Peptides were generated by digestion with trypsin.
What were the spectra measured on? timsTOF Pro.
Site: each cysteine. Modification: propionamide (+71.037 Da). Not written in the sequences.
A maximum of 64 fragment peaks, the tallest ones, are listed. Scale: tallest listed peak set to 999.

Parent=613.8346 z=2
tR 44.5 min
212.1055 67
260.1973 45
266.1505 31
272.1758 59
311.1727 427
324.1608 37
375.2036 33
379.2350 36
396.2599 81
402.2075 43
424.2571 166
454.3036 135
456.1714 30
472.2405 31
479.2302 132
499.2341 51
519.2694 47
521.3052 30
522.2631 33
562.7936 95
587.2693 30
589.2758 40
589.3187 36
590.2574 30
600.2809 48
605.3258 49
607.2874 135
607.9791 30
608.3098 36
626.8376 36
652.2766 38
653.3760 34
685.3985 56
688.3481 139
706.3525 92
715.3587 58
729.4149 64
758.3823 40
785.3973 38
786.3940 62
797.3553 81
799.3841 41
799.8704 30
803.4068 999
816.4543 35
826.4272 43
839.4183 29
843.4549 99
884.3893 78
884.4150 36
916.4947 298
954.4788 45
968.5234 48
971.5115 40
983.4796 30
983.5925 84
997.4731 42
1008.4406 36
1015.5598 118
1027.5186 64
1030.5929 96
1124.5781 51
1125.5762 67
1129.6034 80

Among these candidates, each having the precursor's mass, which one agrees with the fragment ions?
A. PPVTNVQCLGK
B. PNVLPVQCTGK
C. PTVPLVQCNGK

Option B.

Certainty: firm
Fragment matches: 479.2302: y4; 607.2874: y5; 706.3525: y6; 803.4068: y7; 402.2075: y7++; 916.4947: y8; 1015.5598: y9; 1129.6034: y10; 212.1055: b2; 311.1727: b3; 424.2571: b4; 521.3052: b5; 589.2758: y5-H2O; 590.2574: y5-NH3; 688.3481: y6-H2O; 785.3973: y7-H2O; 786.3940: y7-NH3; 396.2599: a4; 605.3258: prec-NH3++; 499.2341: internal PVQC; 600.2809: internal PVQCT